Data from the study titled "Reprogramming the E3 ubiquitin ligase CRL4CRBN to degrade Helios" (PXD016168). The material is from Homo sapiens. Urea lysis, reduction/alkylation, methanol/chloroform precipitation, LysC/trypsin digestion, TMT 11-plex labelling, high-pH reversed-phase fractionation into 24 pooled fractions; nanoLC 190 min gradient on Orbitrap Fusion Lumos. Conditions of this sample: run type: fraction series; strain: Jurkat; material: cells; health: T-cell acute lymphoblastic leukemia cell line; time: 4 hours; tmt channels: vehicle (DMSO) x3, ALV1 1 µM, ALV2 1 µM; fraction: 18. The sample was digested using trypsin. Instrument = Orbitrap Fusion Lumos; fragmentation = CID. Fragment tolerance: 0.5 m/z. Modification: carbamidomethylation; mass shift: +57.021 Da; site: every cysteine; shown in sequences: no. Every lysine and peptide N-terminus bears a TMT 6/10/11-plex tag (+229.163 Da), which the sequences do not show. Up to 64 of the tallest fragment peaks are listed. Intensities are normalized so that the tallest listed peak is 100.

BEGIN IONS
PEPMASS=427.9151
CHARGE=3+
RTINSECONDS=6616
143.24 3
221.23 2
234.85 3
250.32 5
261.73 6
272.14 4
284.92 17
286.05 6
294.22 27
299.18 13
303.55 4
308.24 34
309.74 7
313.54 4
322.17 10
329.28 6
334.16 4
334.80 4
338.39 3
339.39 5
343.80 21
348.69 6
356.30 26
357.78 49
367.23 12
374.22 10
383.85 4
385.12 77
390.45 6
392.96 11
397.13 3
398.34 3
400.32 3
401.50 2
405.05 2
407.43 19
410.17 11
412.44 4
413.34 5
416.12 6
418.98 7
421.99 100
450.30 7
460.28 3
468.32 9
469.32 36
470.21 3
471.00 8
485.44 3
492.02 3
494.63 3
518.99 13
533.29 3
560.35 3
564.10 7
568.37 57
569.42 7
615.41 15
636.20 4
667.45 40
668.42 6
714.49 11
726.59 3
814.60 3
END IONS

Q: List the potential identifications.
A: HTFVVFFR (confidence 99%)

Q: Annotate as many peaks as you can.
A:
| m/z | ion |
|---|---|
| 421.99 | precursor-H2O 3+ |
| 568.37 | y4 |
| 357.78 | b4 2+ |
| 667.45 | y5 |
| 469.32 | y3 |
| 308.24 | b3 2+ |
| 407.43 | b5 2+ |
| 284.92 | y4 2+ |
| 615.41 | b3 |
| 367.23 | b1 |
| 714.49 | b4 |
| 322.17 | y2 |
| 468.32 | b2 |
| 450.30 | b2-H2O |
| 569.42 | y4 isotope |
| 668.42 | y5 isotope |
| 470.21 | y3 isotope |
| 814.60 | y6 |

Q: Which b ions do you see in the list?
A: b1, b2, b3, b4 and b5.

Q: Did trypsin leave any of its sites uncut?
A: None were missed.